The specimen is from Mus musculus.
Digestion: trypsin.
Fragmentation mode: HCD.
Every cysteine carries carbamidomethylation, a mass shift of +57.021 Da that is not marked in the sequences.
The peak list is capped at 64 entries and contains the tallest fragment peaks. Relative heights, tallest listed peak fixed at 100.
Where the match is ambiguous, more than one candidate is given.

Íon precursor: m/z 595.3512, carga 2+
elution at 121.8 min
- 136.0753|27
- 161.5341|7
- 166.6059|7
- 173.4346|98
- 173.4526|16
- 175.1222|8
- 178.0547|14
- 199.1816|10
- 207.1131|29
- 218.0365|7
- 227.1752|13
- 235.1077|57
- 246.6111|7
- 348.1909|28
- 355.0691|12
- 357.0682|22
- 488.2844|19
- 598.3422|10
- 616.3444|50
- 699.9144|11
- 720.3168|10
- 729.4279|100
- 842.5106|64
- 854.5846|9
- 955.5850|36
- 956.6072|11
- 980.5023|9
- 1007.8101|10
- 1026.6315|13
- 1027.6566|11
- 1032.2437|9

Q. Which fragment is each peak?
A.
y(1): 175.12
y(4): 488.28
y(5): 616.34
y(6): 729.43
y(7): 842.51
y(8): 955.59
y(9): 1026.63
b(2): 235.11
b(3): 348.19
a(2): 207.11
internal LL-28: 199.18
internal LL: 227.18
imm(Y): 136.08

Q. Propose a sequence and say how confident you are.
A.
1. YALLLQELAR - confident, 99%